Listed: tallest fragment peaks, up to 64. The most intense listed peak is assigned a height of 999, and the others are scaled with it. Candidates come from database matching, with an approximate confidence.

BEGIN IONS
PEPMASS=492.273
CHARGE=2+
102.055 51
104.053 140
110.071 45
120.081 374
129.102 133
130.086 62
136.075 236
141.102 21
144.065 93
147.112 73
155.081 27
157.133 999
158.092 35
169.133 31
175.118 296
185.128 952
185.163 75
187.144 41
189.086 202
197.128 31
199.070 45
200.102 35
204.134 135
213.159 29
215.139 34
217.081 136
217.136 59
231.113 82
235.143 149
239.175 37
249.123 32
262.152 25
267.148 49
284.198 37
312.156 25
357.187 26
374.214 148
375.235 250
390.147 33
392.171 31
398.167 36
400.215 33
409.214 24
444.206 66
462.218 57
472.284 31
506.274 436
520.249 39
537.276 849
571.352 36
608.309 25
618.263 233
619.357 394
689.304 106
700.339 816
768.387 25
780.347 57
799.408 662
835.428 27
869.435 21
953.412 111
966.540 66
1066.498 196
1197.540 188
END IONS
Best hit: ALVYYAQR
Conf.: 0.90
Modified residues: none
Molecular formula: C46H70N12O12
Backbone bonds with an ion: 5 of 7
Taxon: Homo sapiens
Measured neutral mass: 982.531 Da
Peak assignments: 136.075 = Imm-Y, 157.133 = a2+, 158.092 = y1-NH3+, 175.118 = y1+, 185.128 = b2+, 185.163 = int. LV-CO, 200.102 = int. AQ, 213.159 = int. LV, 284.198 = b3+, 357.187 = y3-NH3+, 374.214 = y3+, 398.167 = int. YYA, 520.249 = y4-NH3+, 537.276 = y4+, 700.339 = y5+, 799.408 = y6+

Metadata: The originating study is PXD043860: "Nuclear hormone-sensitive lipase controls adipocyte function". Sample from Homo sapiens. The study asks how nuclear hormone-sensitive lipase (HSL) controls adipocyte function, including which nuclear proteins HSL interacts with. Proteomics was used to identify HSL protein-protein interaction partners in adipocytes. The sample was digested using trypsin. Measurements were performed with Q Exactive as the instrument. The peak lists were processed by MaxQuant, which moves fragments of known charge to their 1+ m/z.